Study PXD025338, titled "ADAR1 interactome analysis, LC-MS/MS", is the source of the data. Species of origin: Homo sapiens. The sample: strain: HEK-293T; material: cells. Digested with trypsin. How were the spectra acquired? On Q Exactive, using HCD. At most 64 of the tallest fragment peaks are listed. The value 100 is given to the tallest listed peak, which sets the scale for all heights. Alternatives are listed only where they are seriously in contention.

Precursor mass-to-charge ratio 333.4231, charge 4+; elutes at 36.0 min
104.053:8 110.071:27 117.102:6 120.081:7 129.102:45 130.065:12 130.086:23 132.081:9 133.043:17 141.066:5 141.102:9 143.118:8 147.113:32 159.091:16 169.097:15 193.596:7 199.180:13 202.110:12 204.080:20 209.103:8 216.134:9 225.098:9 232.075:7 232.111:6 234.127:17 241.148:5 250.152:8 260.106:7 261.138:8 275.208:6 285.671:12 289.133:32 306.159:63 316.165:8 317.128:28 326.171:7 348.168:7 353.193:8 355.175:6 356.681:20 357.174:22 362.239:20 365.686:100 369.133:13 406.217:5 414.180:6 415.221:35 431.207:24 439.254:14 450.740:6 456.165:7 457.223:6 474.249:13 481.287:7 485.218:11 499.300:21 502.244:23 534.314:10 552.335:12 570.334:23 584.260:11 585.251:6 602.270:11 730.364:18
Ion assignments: 110.071 imm. H, 120.081 imm. F, 129.102 y1-H2O, 130.086 y1-NH3, 133.043 imm. C(cam), 141.102 internal PA-CO, 147.113 y1, 159.091 imm. W, 169.097 internal PA, 204.080 internal C[+57.0215]A-CO, 209.103 internal AH, 216.134 internal SK, 225.098 internal HS, 232.075 internal C[+57.0215]A, 232.111 internal VC[+57.0215]-CO, 241.148 y4-H2O++, 250.152 y4++, 260.106 internal VC[+57.0215], 275.208 y2, 285.671 y5++, 306.159 a2, 316.165 internal FPA, 353.193 internal HSK, 356.681 y6-H2O++, 357.174 y6-NH3++, 362.239 y3, 365.686 y6++, 369.133 internal C[+57.0215]AH, 406.217 y7-H2O++, 415.221 y7++, 431.207 b3, 450.740 y8++, 456.165 internal C[+57.0215]AHS, 474.249 a4, 481.287 y4-H2O, 485.218 b8++, 499.300 y4, 502.244 b4, 570.334 y5, 730.364 y6
Candidate peptides:
  WFPAVC[+57.0215]AHSKK, probability 99%
Intensity explained: 74%
Bond coverage: 8 of 10
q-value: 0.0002
Protein match: Double-stranded RNA-specific adenosine deaminase (ADAR, P55265)
Protein positions: 768-778
Species: Homo sapiens
Observed mass: 1329.663 Da